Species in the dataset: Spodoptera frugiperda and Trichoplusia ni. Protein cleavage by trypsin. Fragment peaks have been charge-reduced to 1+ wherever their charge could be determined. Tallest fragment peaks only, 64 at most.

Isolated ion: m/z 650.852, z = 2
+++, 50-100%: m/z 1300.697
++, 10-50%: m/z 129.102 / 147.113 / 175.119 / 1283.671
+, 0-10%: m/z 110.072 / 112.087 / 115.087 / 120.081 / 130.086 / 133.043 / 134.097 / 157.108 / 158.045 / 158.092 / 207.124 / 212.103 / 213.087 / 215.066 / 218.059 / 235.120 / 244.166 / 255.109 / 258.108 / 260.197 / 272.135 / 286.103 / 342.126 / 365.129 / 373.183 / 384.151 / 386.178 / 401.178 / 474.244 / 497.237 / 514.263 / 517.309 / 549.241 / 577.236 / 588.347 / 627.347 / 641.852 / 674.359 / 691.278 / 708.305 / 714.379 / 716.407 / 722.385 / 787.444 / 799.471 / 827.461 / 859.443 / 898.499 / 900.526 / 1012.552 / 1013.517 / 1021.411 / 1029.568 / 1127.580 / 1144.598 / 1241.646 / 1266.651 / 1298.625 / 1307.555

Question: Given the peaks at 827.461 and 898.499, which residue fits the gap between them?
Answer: The residue matching the gap of 71.038 is alanine (A), residue mass 71.037.

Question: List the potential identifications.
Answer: {"RDEIISIANNR": 0.99}

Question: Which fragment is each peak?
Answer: 112.087 immonium R-NH3, 157.108 y1-H2O, 158.092 y1-NH3, 175.119 y1, 255.109 b2-NH3, 272.135 b2, 373.183 a3, 384.151 b3-NH3, 386.178 y3-NH3, 401.178 b3, 474.244 y4, 497.237 b4-NH3, 514.263 b4, 627.347 b5, 641.852 precursor-H2O^2, 674.359 y6, 714.379 b6, 787.444 y7, 799.471 a7, 827.461 b7, 898.499 b8, 900.526 y8, 1012.552 b9, 1029.568 y9, 1127.580 y10-NH3, 1144.598 y10, 1300.697 precursor

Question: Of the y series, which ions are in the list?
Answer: y1, y4, y6, y7, y8, y9 and y10.

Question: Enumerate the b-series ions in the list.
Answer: b2, b3, b4, b5, b6, b7, b8 and b9.

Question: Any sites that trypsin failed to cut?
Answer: 1, after R1.